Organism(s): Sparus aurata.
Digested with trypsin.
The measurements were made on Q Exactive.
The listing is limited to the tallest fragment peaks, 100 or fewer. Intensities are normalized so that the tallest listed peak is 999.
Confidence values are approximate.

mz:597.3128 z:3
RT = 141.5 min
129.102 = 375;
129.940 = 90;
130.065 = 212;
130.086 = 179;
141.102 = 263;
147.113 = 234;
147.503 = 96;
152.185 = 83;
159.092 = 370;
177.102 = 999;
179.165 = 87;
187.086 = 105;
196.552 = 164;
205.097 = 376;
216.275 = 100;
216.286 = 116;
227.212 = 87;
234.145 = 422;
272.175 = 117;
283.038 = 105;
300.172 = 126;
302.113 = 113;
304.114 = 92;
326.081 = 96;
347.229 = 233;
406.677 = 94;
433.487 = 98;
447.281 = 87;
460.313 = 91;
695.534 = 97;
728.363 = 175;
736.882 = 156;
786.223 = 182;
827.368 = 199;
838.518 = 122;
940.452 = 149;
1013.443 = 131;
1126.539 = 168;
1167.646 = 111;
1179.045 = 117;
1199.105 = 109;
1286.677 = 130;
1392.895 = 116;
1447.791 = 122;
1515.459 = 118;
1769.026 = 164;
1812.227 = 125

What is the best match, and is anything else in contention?
#1 GFLWDEGFHQLLLSK, probability 0.99

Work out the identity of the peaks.
y1-H2O = 129.102 | y1-NH3 = 130.086 | y1 = 147.113 | imm. W = 159.092 | a2 = 177.102 | b2-H2O = 187.086 | b2 = 205.097 | y2 = 234.145 | b3-H2O = 300.172 | int(WD) = 302.113 | y3 = 347.229 | y4 = 460.313 | y12-NH3^2+ = 728.363 | y12^2+ = 736.882 | y7 = 838.518 | y11 = 1286.677

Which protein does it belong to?
Mannosyl-oligosaccharide glucosidase (MOGS, A0A671X0W4), residues 437 to 451.

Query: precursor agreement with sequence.
A theoretical m/z of 597.3139 puts the error at -1.9 ppm.

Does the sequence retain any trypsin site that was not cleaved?
No missed sites.